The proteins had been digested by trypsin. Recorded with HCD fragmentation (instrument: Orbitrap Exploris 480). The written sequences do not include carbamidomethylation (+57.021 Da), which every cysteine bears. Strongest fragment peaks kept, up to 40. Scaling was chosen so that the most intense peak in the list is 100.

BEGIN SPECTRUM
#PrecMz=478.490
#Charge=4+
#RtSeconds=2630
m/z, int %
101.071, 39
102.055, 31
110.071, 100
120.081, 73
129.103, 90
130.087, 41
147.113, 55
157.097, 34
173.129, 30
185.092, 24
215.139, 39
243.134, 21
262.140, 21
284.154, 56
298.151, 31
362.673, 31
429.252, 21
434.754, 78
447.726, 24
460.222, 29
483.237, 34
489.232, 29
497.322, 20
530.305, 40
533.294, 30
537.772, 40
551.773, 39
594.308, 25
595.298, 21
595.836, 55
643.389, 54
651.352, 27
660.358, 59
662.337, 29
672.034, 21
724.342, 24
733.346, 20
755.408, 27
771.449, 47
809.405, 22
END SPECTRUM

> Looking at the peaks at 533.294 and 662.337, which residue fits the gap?
Observed 129.043, residue mass 129.043, matched to glutamate (E).

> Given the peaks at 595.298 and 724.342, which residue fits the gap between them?
Delta = 129.044; match: glutamate (E) (residue mass 129.043).

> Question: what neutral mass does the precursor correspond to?
Take the m/z, subtract 1.00728, multiply what remains by 4, and you get 1909.931 Da.

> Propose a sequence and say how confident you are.
ARETHELGAHFESLADK, confident

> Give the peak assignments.
immonium H 110.071
y1-H2O+ 129.103
immonium F 120.081
y1+ 147.113
y1-NH3+ 130.087
b10++ 551.773
internal EL-CO 215.139
immonium E 102.055
b5++ 298.151
b6++ 362.673
y5+ 533.294
b13+++ 489.232
b12+++ 460.222
y6+ 662.337
y11++ 594.308
b6+ 724.342
b8++ 447.726
y7+ 809.405
internal EL 243.134
b5+ 595.298
y2+ 262.140
b13++ 733.346

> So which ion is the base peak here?
The ion observed at m/z 110.071 is immonium H. It represents the immonium ion of histidine.

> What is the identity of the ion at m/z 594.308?
m/z 594.308 corresponds to y11++, i.e. the last 11 residues (LGAHFESLADK), charge 2+.

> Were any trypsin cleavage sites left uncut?
1 skipped, after R2.